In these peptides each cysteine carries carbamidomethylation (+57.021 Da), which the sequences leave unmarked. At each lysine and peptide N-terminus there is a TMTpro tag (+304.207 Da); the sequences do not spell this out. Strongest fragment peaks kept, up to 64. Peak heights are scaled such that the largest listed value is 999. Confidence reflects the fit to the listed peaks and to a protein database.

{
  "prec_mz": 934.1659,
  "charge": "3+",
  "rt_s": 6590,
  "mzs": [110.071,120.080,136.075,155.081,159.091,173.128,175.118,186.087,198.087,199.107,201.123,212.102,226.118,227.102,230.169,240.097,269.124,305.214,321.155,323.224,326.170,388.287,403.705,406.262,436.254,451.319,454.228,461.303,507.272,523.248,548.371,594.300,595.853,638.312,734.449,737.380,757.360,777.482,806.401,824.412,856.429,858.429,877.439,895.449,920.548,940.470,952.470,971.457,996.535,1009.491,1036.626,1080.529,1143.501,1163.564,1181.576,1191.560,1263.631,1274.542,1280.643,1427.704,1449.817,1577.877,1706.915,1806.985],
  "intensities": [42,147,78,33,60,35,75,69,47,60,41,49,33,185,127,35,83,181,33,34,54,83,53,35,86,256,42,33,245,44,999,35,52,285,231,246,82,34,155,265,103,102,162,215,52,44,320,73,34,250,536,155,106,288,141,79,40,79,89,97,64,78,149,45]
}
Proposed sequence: MSDVSAGGATVFPEVGASVWPK
How sure: very strong, 99%
Runners-up: none close
PTMs: only the fixed ones
Matched intensity: 64%
Cleavages seen: 15 of 21
From protein: Prolyl 4-hydroxylase subunit alpha-1 (P4ha1, Q60715)
Residues: 457-478
Protein's organism: Mus musculus
Identified fragments: immonium F = 120.080; immonium W = 159.091; internal TV-CO = 173.128; internal AGG = 186.087; internal PE-CO = 199.107; internal TV = 201.123; internal PE = 227.102; intact tag = 305.214; internal PEV = 326.170; b1 = 436.254; y1 = 451.319; internal PEVGA = 454.228; y2 = 548.371; b3 = 638.312; y3 = 734.449; b4 = 737.380; b5-H2O = 806.401; b5 = 824.412; b6-H2O = 877.439; b6 = 895.449; y5 = 920.548; b7 = 952.470; b8 = 1009.491; b9 = 1080.529; b10-H2O = 1163.564; b10 = 1181.576; b11 = 1280.643; b12 = 1427.704

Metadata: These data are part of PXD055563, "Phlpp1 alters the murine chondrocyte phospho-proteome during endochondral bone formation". Species of origin: Mus musculus. Sample details: material: chondrocytes; extract: total protein (unenriched); fraction: 10. The sample was digested using trypsin. The experiment used Orbitrap Fusion Lumos as its mass spectrometer.